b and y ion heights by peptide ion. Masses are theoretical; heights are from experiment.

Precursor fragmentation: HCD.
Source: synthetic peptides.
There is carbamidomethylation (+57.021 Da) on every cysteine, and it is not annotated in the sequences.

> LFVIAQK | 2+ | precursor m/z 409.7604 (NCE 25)
147.113 3 y(1)
261.160 36 b(2)
275.171 6 y(2)
279.684 2 y(5)^2+
346.208 19 y(3)
353.218 2 y(6)^2+
360.228 6 b(3)
459.293 28 y(4)
473.312 1 b(4)
544.349 1 b(5)
558.361 100 y(5)
705.429 32 y(6)

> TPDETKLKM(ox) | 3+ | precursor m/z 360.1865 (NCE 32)
166.053 100 y(1)
199.108 9 b(2)
268.167 5 y(4)^2+
294.148 92 y(2)
314.135 23 b(3)
318.691 16 y(5)^2+
407.232 95 y(3)
440.726 36 y(7)^2+
443.177 32 b(4)
457.253 31 b(8)^2+
489.252 42 y(8)^2+
535.327 37 y(4)
636.375 45 y(5)
765.417 26 y(6)
880.444 47 y(7)

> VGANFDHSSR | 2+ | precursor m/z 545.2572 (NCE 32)
157.097 26 b(2)
175.119 8 y(1)
228.134 10 b(3)
262.151 7 y(2)
301.138 1 y(5)^2+
342.177 8 b(4)
349.183 19 y(3)
374.672 8 y(6)^2+
431.694 33 y(7)^2+
458.201 2 b(9)^2+
467.212 38 y(8)^2+
486.242 46 y(4)
489.246 6 b(5)
495.723 100 y(9)^2+
601.269 40 y(5)
604.273 3 b(6)
741.331 2 b(7)
748.337 33 y(6)
862.380 26 y(7)
933.417 12 y(8)
990.439 22 y(9)

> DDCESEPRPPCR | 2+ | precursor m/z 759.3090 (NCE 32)
175.119 17 y(1)
391.092 8 b(3)
391.708 83 y(6)^2+
499.745 17 y(8)^2+
520.134 4 b(4)
529.255 30 y(4)
644.282 100 y(10)^2+
701.796 48 y(11)^2+
782.409 8 y(6)
989.363 10 b(8)

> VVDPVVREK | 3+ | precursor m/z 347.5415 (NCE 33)
147.113 20 y(1)
199.144 9 b(2)
276.155 4 y(2)
314.171 2 b(3)
315.700 5 y(5)^2+
364.227 76 y(6)^2+
421.740 4 y(7)^2+
432.257 15 y(3)
531.325 100 y(4)
630.393 98 y(5)
727.446 60 y(6)
842.473 7 y(7)

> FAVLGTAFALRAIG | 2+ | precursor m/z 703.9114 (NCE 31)
189.123 4 y(2)
219.113 99 b(2)
260.160 1 y(3)
318.181 85 b(3)
416.262 11 y(4)
431.265 7 b(4)
488.287 3 b(5)
529.346 10 y(5)
545.324 1 y(11)^2+
574.335 2 b(11)^2+
589.334 2 b(6)
600.383 18 y(6)
609.853 2 b(12)^2+
630.377 1 y(13)^2+
660.372 3 b(7)
747.451 40 y(7)
807.440 1 b(8)
818.488 31 y(8)
878.477 1 b(9)
919.536 27 y(9)
976.557 100 y(10)
1089.641 47 y(11)
1147.662 2 b(11)
1188.710 8 y(12)
1218.699 5 b(12)
1259.747 2 y(13)

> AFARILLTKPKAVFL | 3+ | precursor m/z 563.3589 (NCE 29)
132.102 37 y(1)
219.113 8 b(2)
223.629 2 b(4)^2+
279.170 60 y(2)
280.171 10 b(5)^2+
336.713 10 b(6)^2+
337.715 6 y(6)^2+
393.255 4 b(7)^2+
401.763 2 y(7)^2+
443.779 5 b(8)^2+
446.251 5 b(4)
452.287 2 y(8)^2+
556.353 3 b(10)^2+
559.335 14 b(5)
577.371 3 y(5)
620.400 13 b(11)^2+
655.919 21 b(12)^2+
672.419 44 b(6)
674.424 63 y(6)
705.453 100 b(13)^2+
735.482 11 y(13)^2+
778.987 87 b(14)^2+
785.503 40 b(7)
802.519 7 y(7)
809.016 5 y(14)^2+
886.551 41 b(8)
903.566 14 y(8)
1014.646 14 b(9)
1016.650 4 y(9)